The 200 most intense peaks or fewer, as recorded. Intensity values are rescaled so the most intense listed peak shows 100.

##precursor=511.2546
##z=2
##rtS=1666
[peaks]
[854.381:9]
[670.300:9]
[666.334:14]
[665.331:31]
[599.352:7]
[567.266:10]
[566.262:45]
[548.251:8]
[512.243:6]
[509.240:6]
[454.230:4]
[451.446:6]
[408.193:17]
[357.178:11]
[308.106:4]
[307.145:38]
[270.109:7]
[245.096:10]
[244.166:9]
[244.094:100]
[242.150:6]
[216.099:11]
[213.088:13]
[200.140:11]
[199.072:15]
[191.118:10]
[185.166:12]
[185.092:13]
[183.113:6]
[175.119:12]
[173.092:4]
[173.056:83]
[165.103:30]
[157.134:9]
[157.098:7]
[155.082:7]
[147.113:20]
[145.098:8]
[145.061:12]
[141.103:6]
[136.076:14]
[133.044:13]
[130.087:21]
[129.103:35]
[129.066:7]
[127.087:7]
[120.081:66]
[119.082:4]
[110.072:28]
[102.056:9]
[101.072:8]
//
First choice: DGALVGTTC[Carbamidomethyl]K, probability 99%
Modified residues: carbamidomethylation on C9
Cleavages seen: 8 of 9
Protein match: Coronin (CORO7, F7ALQ9)
Position in protein: 179-188
Protein's organism: Equus caballus
Measured neutral mass: 1020.495 Da
Fragment ions: y1 +K (147.11); y2 +C[Carbamidomethyl] (307.15); y3 +T (408.19); y4 +T (509.24); y5 +G (566.26); y6 +V (665.33); b2 +DG (173.06); b3 +A (244.09); b4 +L (357.18); y1-H2O (129.10); y1-NH3 (130.09); y5-H2O (548.25); a2 (145.06); a3 (216.10); int GA-CO (101.07); int GA (129.07); int VG (157.10); int GAL (242.15); immonium C(cam) (133.04); b3+i (245.10); y5+i (567.27); y6+i (666.33)

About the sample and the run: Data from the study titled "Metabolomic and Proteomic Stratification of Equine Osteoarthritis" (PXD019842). Sample: Equus caballus. Conditions of this sample: material: synovial fluid; extract: ProteoMiner depleted. Digestion was done with trypsin. The data come from Q Exactive.